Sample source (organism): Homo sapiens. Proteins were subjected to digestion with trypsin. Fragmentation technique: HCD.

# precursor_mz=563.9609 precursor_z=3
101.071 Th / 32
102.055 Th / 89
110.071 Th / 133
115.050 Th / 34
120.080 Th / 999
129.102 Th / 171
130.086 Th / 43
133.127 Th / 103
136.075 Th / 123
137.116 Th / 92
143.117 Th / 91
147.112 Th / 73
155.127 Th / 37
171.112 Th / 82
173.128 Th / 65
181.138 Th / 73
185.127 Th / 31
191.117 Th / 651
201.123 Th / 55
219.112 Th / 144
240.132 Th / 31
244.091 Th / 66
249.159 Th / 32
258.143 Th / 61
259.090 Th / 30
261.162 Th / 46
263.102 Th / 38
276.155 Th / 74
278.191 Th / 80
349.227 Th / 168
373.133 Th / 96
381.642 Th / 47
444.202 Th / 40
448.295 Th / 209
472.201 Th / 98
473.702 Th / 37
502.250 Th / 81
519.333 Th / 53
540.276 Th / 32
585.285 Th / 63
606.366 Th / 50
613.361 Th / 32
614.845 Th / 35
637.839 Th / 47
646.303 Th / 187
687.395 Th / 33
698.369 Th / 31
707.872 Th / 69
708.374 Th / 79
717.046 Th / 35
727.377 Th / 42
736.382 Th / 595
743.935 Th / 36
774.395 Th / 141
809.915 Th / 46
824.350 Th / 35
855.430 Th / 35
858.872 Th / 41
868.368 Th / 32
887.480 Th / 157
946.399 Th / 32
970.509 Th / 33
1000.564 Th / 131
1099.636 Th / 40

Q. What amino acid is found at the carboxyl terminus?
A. K (lysine).

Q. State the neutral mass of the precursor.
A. Computed: 1688.861 Da. Method: (m/z − 1.00728) × 3.

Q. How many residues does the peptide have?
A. Peptide length = 16 residues.

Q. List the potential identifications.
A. AFGGEEVILKGSPEEK
Reliability: 99%

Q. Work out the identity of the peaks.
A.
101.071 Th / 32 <?>
102.055 Th / 89 <E immonium>
110.071 Th / 133 <?>
115.050 Th / 34 <internal GG>
120.080 Th / 999 <F immonium>
129.102 Th / 171 <y1-H2O>
130.086 Th / 43 <y1-NH3>
133.127 Th / 103 <?>
136.075 Th / 123 <?>
137.116 Th / 92 <?>
143.117 Th / 91 <?>
147.112 Th / 73 <y1>
155.127 Th / 37 <?>
171.112 Th / 82 <?>
173.128 Th / 65 <?>
181.138 Th / 73 <?>
185.127 Th / 31 <?>
191.117 Th / 651 <a2>
201.123 Th / 55 <?>
219.112 Th / 144 <b2>
240.132 Th / 31 <?>
244.091 Th / 66 <internal GGE>
249.159 Th / 32 <?>
258.143 Th / 61 <y2-H2O>
259.090 Th / 30 <internal EE>
261.162 Th / 46 <?>
263.102 Th / 38 <?>
276.155 Th / 74 <y2>
278.191 Th / 80 <?>
349.227 Th / 168 <?>
373.133 Th / 96 <internal GGEE>
381.642 Th / 47 <?>
444.202 Th / 40 <?>
448.295 Th / 209 <?>
472.201 Th / 98 <?>
473.702 Th / 37 <?>
502.250 Th / 81 <y4>
519.333 Th / 53 <?>
540.276 Th / 32 <?>
585.285 Th / 63 <?>
606.366 Th / 50 <?>
613.361 Th / 32 <?>
614.845 Th / 35 <y11²⁺>
637.839 Th / 47 <?>
646.303 Th / 187 <y6>
687.395 Th / 33 <?>
698.369 Th / 31 <?>
707.872 Th / 69 <b14²⁺>
708.374 Th / 79 <b14²⁺ 13C>
717.046 Th / 35 <?>
727.377 Th / 42 <y14-H2O²⁺>
736.382 Th / 595 <y14²⁺>
743.935 Th / 36 <?>
774.395 Th / 141 <y7>
809.915 Th / 46 <y15²⁺>
824.350 Th / 35 <?>
855.430 Th / 35 <?>
858.872 Th / 41 <?>
868.368 Th / 32 <?>
887.480 Th / 157 <y8>
946.399 Th / 32 <?>
970.509 Th / 33 <?>
1000.564 Th / 131 <y9>
1099.636 Th / 40 <y10>

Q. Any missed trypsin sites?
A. 1, located after K10.

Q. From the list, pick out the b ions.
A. b2 and b14.